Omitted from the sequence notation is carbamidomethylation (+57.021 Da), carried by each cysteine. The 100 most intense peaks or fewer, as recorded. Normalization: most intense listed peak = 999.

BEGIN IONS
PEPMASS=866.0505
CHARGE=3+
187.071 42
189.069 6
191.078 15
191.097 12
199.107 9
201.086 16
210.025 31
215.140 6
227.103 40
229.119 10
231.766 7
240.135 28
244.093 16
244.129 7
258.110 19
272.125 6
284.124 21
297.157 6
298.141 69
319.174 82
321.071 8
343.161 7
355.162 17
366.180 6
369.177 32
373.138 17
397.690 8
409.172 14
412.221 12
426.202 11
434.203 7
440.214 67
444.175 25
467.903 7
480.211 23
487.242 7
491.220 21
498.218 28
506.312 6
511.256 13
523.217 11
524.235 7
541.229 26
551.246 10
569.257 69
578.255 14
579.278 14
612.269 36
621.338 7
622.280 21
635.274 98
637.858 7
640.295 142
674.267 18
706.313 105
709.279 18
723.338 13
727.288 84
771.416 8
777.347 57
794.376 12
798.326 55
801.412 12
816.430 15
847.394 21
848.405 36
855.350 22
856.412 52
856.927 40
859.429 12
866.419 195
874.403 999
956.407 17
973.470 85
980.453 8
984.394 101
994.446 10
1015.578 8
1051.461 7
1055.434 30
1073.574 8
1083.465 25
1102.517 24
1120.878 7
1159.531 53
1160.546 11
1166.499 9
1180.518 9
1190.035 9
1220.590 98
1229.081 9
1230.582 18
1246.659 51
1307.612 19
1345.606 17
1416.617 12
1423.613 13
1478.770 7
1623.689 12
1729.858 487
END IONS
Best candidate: AEPEAAAPADAGEADAGEVPAAGSGDSGR - near certain
Elemental formula: C104H162N32O46; Monoisotopic mass: 2595.1321 Da; Organism: Streptomyces rimosus
Peak assignments: [(187.071, "internal AD"), (199.107, "internal EP-CO"), (201.086, "b2"), (227.103, "internal EP"), (229.119, "internal EV"), (240.135, "internal AAP"), (244.093, "internal DAG"), (258.110, "internal ADA"), (272.125, "internal EAA"), (284.124, "internal PAD"), (297.157, "internal PAAG"), (298.141, "b3"), (319.174, "y3"), (343.161, "internal EAAA"), (355.162, "internal APAD"), (369.177, "internal PEAA"), (373.138, "internal DAGE"), (409.172, "b4-H2O"), (434.203, "y4"), (440.214, "internal PEAAA"), (480.211, "b5-H2O"), (487.242, "y11++"), (491.220, "y5"), (498.218, "b5"), (541.229, "internal PADAGE"), (551.246, "b6-H2O"), (569.257, "b6"), (578.255, "y6"), (622.280, "b7-H2O"), (635.274, "y7"), (640.295, "b7"), (706.313, "y8"), (777.347, "y9"), (874.403, "y10"), (973.470, "y11"), (994.446, "b11"), (1051.461, "b12"), (1102.517, "y12"), (1159.531, "y13"), (1180.518, "b13"), (1190.035, "y27-NH3++"), (1230.582, "y14"), (1345.606, "y15"), (1416.617, "y16"), (1623.689, "b18")]

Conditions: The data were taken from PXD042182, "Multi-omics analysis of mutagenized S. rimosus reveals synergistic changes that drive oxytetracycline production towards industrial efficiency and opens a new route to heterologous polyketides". Sample origin: Streptomyces rimosus subsp. rimosus. Experimental condition: material: cells. The protein sample was treated with trypsin for digestion. The instrument was Q Exactive HF. Multiply charged fragments may be listed at their singly charged m/z, since the data were charge-deconvoluted.